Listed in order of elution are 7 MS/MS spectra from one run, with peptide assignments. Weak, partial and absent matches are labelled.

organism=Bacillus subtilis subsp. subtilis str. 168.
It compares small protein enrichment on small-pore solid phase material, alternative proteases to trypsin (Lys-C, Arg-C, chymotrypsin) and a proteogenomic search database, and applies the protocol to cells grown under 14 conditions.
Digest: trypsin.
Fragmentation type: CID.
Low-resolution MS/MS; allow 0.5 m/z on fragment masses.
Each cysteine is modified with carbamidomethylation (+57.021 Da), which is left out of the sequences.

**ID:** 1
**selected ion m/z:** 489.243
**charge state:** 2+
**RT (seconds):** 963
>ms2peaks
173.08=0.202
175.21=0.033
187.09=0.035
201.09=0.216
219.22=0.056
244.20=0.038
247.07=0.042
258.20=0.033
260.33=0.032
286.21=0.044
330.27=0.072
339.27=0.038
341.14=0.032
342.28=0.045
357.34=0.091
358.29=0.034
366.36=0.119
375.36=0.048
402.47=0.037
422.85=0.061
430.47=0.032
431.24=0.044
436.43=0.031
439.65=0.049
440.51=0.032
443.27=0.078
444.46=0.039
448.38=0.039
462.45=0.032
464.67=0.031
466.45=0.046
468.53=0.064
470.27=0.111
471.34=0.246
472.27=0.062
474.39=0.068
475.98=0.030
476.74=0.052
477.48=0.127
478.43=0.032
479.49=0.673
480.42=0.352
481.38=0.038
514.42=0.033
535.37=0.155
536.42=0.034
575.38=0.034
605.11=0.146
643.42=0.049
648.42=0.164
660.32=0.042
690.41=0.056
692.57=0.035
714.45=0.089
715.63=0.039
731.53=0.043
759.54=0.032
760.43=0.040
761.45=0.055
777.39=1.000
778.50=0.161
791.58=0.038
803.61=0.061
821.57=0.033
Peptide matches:
- TVEISDDAK	firm
Monoisotopic mass: 976.4713 Da
Cleavages seen: 3 of 8
Order taken from the database: T1-V2, S5-K9
What each peak is: a2 (173.08) | b2 (201.09) | b3 (330.27) | y4-NH3 (431.24) | b4 (443.27) | y5 (535.37) | y5 isotope (536.42) | y6 (648.42) | y7 (777.39) | y7 isotope (778.50)

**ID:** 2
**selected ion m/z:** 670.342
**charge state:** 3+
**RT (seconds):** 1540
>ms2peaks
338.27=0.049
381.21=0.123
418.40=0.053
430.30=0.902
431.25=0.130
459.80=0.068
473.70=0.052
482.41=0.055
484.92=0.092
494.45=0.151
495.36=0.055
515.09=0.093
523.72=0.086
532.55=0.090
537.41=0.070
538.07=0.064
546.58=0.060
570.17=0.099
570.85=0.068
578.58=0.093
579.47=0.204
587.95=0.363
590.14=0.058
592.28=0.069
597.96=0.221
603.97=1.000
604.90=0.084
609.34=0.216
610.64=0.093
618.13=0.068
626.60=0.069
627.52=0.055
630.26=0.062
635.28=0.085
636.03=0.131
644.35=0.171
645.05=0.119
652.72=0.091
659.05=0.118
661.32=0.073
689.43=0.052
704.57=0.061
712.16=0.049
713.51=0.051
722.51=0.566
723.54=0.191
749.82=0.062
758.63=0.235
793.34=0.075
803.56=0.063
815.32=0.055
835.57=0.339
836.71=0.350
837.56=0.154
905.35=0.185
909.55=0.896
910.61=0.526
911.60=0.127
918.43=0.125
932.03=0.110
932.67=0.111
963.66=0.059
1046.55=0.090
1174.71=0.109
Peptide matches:
- TVHSYTNDQQILDLPHK	firm
Monoisotopic mass: 2008.0014 Da
Cleavages seen: 12 of 16
Order taken from the database: T1-V2, S4-T6, P15-H16
What each peak is: b3 (338.27) | y3 (381.21) | y7++ (418.40) | b8++ (459.80) | y8++ (482.41) | y4 (494.45) | y4 isotope (495.36) | b9++ (523.72) | y9-H2O++ (537.41) | y9++ (546.58) | b10++ (587.95) | y5-NH3 (592.28) | y10++ (603.97) | y5 (609.34) | b11-H2O++ (635.28) | b11++ (644.35) | b6 (689.43) | y6 (722.51) | y6 isotope (723.54) | b13++ (758.63) | y7 (835.57) | y14++ (836.71) | y15++ (905.35) | b8 (918.43) | b16++ (932.03) | y8 (963.66) | b9 (1046.55)

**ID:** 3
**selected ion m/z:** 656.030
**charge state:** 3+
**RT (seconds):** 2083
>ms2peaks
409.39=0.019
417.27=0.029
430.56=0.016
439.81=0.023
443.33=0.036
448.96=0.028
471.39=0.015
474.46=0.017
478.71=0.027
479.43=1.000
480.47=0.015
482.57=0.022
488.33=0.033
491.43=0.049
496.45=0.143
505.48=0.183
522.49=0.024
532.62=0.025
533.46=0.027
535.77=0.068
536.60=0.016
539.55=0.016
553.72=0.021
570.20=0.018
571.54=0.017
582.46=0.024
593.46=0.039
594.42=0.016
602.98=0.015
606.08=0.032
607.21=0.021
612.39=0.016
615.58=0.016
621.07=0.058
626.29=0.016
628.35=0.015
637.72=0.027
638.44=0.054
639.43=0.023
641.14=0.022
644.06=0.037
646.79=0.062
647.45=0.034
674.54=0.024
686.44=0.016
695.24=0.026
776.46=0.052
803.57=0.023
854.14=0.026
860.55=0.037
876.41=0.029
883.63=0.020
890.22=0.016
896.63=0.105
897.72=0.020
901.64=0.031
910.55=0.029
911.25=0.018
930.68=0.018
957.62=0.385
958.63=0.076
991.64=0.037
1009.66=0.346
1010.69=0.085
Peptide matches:
- AGSGSKPTPLLPGEAETILK	firm
Monoisotopic mass: 1965.0783 Da
Cleavages seen: 8 of 19
Order taken from the database: A1-K6, P7-T8, P9-L10, A15-I18, L19-K20
What each peak is: b10++ (448.96) | y9++ (479.43) | b6 (488.33) | b11-H2O++ (496.45) | b11++ (505.48) | b13++ (582.46) | y12++ (641.14) | y6 (674.54) | y7 (803.57) | b18++ (854.14) | y8 (860.55) | b10 (896.63) | b10 isotope (897.72) | y9 (957.62) | y9 isotope (958.63) | b11-H2O (991.64) | b11 (1009.66) | b11 isotope (1010.69)

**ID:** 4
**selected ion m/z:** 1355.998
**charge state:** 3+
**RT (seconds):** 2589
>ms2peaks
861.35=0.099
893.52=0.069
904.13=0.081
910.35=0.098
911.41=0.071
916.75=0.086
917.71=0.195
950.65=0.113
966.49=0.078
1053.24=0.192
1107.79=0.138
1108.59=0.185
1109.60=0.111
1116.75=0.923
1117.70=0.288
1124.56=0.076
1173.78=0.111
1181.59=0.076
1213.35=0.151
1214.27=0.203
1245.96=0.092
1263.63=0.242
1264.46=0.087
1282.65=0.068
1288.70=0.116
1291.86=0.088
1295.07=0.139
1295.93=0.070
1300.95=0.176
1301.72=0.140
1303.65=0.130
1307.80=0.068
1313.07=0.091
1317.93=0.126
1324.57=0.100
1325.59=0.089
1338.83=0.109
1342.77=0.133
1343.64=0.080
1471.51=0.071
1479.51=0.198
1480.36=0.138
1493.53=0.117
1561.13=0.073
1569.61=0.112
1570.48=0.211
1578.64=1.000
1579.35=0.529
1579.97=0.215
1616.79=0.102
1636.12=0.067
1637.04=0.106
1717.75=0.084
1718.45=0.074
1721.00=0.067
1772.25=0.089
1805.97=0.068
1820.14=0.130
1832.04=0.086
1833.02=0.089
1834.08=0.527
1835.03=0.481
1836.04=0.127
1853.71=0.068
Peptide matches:
- LANEGFYDGLTFHRVIPGFVSQ[Deamidated]GGCPHGTGTGGPGYTIK	tentative
- LANEGFYDGLTFHRVIPGFVSQGGCPHGTGTGGPGYTIK via the M+1 peak	speculative
What each peak is for the first candidate: b8 (910.35) | b8 isotope (911.41) | y10 (950.65) | y20++ (966.49) | y12 (1108.59) | y12 isotope (1109.60) | y23++ (1116.75) | y24++ (1173.78) | b11 (1181.59) | b24++ (1282.65) | y14 (1342.77) | y14 isotope (1343.64) | y31++ or b30-H2O++ (1578.64) | y17 (1616.79) | b15 (1721.00) | b35++ (1772.25) | a16 (1805.97) | y35++ (1820.14) | b16 (1834.08) | b16 isotope (1835.03) | b36++ (1853.71)

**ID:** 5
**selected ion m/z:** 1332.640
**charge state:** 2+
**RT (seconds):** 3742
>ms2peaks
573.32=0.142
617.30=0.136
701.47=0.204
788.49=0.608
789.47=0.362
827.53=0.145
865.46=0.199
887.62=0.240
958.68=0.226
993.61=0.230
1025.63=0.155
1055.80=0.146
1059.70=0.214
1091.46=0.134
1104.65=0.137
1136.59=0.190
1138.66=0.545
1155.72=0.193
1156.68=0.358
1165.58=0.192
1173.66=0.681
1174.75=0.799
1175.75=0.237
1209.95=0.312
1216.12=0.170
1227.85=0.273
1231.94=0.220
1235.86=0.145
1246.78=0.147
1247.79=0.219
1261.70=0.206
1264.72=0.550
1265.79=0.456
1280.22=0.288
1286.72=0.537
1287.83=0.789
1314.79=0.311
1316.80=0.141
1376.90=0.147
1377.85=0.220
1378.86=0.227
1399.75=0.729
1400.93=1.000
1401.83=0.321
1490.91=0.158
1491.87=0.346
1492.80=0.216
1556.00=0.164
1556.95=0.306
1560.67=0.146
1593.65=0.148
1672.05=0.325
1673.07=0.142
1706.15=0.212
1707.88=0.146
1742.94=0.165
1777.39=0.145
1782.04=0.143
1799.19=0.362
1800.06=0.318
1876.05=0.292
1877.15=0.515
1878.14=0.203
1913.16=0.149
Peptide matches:
- DAAYAMELGADGVLLN[Deamidated]TAVSGADDPVK	fair
- DAAYAMELGADGVLLNTAVSGADDPVK via the M+1 peak	speculative
What each peak is for the first candidate: y5 (573.32) | y7 (701.47) | y8 (788.49) | y8 isotope (789.47) | y17-H2O++ (827.53) | b8 (865.46) | y9 (887.62) | y10 (958.68) | b10 (993.61) | y11 (1059.70) | y12-H2O (1156.68) | b12 (1165.58) | y12 (1174.75) | y12 isotope (1175.75) | b13-H2O (1246.78) | b13 (1264.72) | b13 isotope (1265.79) | y13 (1287.83) | b14 (1377.85) | b14 isotope (1378.86) | y14 (1400.93) | y14 isotope (1401.83) | b15 (1490.91) | y16 (1556.95) | y17 (1672.05) | y17 isotope (1673.07) | y18 (1742.94) | y19-H2O (1782.04) | y19 (1800.06) | b19 (1877.15) | b19 isotope (1878.14) | y20 (1913.16)

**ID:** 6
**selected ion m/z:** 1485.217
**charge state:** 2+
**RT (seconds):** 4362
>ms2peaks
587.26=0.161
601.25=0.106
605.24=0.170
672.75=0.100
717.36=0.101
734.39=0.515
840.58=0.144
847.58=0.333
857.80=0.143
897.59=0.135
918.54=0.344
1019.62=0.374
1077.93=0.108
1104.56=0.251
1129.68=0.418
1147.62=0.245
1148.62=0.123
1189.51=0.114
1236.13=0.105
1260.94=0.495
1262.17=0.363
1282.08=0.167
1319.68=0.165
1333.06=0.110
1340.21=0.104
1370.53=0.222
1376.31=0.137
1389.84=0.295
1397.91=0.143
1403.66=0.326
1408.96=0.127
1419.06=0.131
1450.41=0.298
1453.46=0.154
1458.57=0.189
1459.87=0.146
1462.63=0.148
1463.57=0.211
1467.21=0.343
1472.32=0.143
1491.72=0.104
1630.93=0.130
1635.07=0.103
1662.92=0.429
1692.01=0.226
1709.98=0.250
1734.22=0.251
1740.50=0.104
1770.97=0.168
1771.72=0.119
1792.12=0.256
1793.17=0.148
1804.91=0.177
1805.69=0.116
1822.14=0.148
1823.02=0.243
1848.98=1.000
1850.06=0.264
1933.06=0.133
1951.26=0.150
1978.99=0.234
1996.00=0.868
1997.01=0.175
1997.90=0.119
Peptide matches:
- AFIN[Deamidated]GNTGVVFGEWSEIQTAIEENQSK	good
- AFINGN[Deamidated]TGVVFGEWSEIQTAIEENQSK	speculative
Monoisotopic mass: 2968.4090 Da
Cleavages seen: 14 of 26
Order taken from the database: A1-F2, N4-V10, W14-S15, E23-K27
What each peak is for the first candidate: b6-NH3 (601.25) | y5 (605.24) | y6-NH3 (717.36) | y6 (734.39) | y7 (847.58) | y8 (918.54) | y9 (1019.62) | b11-NH3 (1104.56) | y10-H2O (1129.68) | y10 (1147.62) | y10 isotope (1148.62) | y11 (1260.94) | y24++ (1319.68) | y25++ (1376.31) | y12 (1389.84) | y13-NH3 (1459.87) | y14 (1662.92) | b16-H2O (1692.01) | b16 (1709.98) | y15 (1792.12) | y15 isotope (1793.17) | b17-H2O (1804.91) | b17 (1823.02) | y16 (1848.98) | y16 isotope (1850.06) | b18-H2O (1933.06) | y17-NH3 (1978.99) | y17 (1996.00) | y17 isotope (1997.01)

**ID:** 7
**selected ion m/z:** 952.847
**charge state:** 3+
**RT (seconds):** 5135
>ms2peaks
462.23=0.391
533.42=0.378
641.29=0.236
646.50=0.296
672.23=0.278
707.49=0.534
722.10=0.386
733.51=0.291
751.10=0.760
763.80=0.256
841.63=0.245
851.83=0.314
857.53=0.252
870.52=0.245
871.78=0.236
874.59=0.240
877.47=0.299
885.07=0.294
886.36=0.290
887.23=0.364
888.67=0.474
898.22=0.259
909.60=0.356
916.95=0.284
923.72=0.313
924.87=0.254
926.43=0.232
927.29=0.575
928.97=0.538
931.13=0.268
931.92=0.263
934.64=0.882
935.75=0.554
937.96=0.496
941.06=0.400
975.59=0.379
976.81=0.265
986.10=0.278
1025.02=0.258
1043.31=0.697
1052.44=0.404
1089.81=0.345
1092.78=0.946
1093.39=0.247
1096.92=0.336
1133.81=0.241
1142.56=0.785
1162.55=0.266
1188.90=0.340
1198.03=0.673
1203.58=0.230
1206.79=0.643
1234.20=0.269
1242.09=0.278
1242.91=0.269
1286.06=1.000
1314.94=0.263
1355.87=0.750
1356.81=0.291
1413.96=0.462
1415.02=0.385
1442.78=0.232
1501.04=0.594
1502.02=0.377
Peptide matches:
- DGISAEVVDLRTVSPLDIDTIIASVEK via the M+1 peak	good
Monoisotopic mass: 2854.5175 Da
Cleavages seen: 14 of 26
Order taken from the database: D1-I3, S4-A5, R11-V13, P15-L16, D17-I18, D19-I21, S24-K27
What each peak is: y4 (462.23) | y5 (533.42) | y6 (646.50) | y13++ (707.49) | b14++ (722.10) | y14++ (751.10) | b9 (886.36) | y17++ (928.97) | b18++ (941.06) | y9 (975.59) | y19++ (1043.31) | y20++ (1092.78) | y21++ (1142.56) | b22++ (1162.55) | b23++ (1198.03) | y11 (1203.58) | y22++ (1206.79) | y24++ (1286.06) | y13 (1413.96) | y13 isotope (1415.02) | b14 (1442.78) | y14 (1501.04) | y14 isotope (1502.02)